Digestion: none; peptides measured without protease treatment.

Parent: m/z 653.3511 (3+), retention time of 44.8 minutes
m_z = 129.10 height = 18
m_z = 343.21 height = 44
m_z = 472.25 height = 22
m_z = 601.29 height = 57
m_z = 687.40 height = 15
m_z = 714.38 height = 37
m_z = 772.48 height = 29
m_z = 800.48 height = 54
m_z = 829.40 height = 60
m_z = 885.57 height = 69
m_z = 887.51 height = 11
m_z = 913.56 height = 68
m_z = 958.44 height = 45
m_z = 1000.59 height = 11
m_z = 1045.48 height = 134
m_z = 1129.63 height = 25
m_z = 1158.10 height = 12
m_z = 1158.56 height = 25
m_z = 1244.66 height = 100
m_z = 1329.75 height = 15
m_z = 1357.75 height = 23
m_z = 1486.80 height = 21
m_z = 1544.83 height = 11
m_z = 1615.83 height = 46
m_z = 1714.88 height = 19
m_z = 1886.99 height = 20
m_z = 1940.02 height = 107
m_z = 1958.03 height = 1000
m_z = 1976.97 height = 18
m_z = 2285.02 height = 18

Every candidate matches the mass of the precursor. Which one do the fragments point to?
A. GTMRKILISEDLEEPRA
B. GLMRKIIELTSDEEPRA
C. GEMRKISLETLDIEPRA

Answer: A
b and y ions matched: 17 for A, 6 for B and 4 for C.

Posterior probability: 99%
Ions assigned:
* 343.21 = y3
* 472.25 = y4
* 601.29 = y5
* 687.40 = b6
* 714.38 = y6
* 772.48 = a7
* 800.48 = b7
* 829.40 = y7
* 885.57 = a8
* 913.56 = b8
* 958.44 = y8
* 1000.59 = b9
* 1045.48 = y9
* 1129.63 = b10
* 1158.56 = y10
* 1244.66 = b11
* 1329.75 = a12
* 1357.75 = b12
* 1486.80 = b13
* 1615.83 = b14
* 1958.03 = parent